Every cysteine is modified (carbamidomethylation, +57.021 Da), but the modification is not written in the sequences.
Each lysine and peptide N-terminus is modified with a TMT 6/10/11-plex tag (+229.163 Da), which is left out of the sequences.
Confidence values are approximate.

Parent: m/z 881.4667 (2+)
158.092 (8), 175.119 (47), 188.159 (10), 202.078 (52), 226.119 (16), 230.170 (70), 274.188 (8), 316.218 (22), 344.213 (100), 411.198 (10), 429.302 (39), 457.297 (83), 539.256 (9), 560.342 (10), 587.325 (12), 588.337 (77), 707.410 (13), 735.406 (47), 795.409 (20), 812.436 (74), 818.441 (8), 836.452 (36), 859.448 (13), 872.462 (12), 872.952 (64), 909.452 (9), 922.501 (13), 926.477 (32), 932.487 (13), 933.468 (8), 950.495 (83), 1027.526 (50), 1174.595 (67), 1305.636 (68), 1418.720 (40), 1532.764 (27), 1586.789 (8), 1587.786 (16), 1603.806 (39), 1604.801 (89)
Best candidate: NLMFTNPQGQQVR - 0.99
PTMs: only the fixed ones; Calculated mass: 1760.9195 Da; Precursor mass error: -0.4 ppm; Bond coverage: 9 of 12; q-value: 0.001; Measured neutral mass: 1760.919 Da; Order not shown by the fragments: P7-Q8, G9-Q11
Peak annotations:
m/z 175.119: y1+
m/z 274.188: y2+
m/z 587.325: y5+
m/z 812.436: y7+
m/z 926.477: y8+
m/z 1027.526: y9+
m/z 1174.595: y10+
m/z 1305.636: y11+
m/z 1418.720: y12+
m/z 344.213: b1+
m/z 457.297: b2+
m/z 588.337: b3+
m/z 735.406: b4+
m/z 836.452: b5+
m/z 950.495: b6+
m/z 158.092: y1-NH3+
m/z 795.409: y7-NH3+
m/z 909.452: y8-NH3+
m/z 818.441: b5-H2O+
m/z 932.487: b6-H2O+
m/z 933.468: b6-NH3+
m/z 316.218: a1+
m/z 429.302: a2+
m/z 560.342: a3+
m/z 707.410: a4+
m/z 922.501: a6+
m/z 872.462: precursor-H2O++
m/z 872.952: precursor-NH3++
m/z 226.119: PQ internal
m/z 411.198: PQGQ internal
m/z 539.256: PQGQQ internal
m/z 230.170: cleaved tag

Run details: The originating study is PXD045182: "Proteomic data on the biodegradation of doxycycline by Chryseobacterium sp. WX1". This sample is of Chryseobacterium sp. P567 origin. The sample: strain: WX1; material: cells; time: 24 h; medium: doxycycline degradation medium. Digestion was done with trypsin. Measured on Orbitrap Exploris 480 (HCD).